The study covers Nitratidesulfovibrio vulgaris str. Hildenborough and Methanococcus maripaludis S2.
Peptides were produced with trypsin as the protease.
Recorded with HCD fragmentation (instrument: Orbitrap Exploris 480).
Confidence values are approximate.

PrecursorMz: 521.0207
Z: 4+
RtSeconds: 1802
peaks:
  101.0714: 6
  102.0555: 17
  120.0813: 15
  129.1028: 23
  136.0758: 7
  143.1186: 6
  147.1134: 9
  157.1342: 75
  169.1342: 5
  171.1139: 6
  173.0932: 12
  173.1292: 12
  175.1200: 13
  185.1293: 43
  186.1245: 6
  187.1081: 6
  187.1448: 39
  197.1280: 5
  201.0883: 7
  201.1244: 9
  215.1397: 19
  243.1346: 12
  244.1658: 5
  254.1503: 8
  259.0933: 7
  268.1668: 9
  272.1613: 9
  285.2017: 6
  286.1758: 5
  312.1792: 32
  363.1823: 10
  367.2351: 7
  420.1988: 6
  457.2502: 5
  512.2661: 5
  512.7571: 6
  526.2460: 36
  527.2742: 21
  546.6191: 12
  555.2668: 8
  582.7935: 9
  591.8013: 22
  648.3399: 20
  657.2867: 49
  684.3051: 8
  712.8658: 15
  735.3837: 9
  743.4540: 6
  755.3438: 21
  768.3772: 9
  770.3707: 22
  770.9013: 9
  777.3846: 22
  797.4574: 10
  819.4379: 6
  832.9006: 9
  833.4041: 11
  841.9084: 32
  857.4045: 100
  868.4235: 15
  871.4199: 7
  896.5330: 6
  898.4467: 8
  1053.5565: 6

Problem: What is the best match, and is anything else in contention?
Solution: LATLEEELEGKIAEQDHR - near certain

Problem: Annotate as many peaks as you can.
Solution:
m/z 101.0714: imm. Q
m/z 102.0555: imm. E
m/z 157.1342: a2
m/z 173.0932: internal-AT
m/z 175.1200: y1
m/z 185.1293: b2
m/z 186.1245: internal-GK
m/z 187.1448: internal-TL-CO
m/z 197.1280: internal-TL-H2O
m/z 201.0883: internal-AE
m/z 215.1397: internal-TL
m/z 243.1346: internal-LE
m/z 259.0933: internal-EE
m/z 268.1668: b3-H2O
m/z 286.1758: b3
m/z 312.1792: y2
m/z 527.2742: y9^2+
m/z 555.2668: y4
m/z 582.7935: y10-H2O^2+
m/z 591.8013: y10^2+
m/z 648.3399: y11^2+
m/z 684.3051: y5
m/z 712.8658: y12^2+
m/z 755.3438: y6
m/z 768.3772: b7-H2O
m/z 777.3846: y13^2+
m/z 832.9006: y14-H2O^2+
m/z 833.4041: y14-NH3^2+
m/z 841.9084: y14^2+
m/z 868.4235: y7
m/z 898.4467: y15^2+
m/z 1053.5565: y9

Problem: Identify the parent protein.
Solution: Ribonuclease Y (rny, Q728D2, Nitratidesulfovibrio vulgaris), residues 125 to 142.

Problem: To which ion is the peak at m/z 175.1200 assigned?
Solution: The signal at m/z 175.1200 corresponds to y1, namely the last residue (R), charge 1+.

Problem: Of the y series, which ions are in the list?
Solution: y1, y2, y4, y5, y6, y7, y9, y10, y11, y12, y13, y14 and y15.